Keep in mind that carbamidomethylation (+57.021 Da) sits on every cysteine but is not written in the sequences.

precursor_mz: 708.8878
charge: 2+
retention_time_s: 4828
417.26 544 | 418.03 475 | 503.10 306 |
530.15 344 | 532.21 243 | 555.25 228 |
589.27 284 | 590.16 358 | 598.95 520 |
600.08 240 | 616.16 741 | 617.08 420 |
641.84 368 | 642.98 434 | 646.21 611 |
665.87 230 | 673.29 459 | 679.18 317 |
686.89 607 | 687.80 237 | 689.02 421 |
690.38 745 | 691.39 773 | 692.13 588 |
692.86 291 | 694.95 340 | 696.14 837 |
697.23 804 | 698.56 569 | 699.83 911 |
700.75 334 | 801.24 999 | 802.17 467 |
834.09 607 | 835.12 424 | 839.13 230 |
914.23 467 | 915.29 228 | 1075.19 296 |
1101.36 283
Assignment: ANMWLGTLLLER
Confidence: 50%
Lower-ranked matches: ANMWLGTLLIER [50%]
Leucine and isoleucine cannot be told apart here.
Fragment ions, taking the likeliest candidate:
mz,ion
417.26,y3
503.10,b4
530.15,y4
616.16,b5
673.29,b6 or y11²⁺
699.83,precursor-H2O²⁺
801.24,y7
802.17,y7 isotope
914.23,y8
915.29,y8 isotope

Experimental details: The enzyme used for digestion was trypsin. MS2 fragmentation method: CID. The fragment scans are low resolution (about ±0.5 m/z).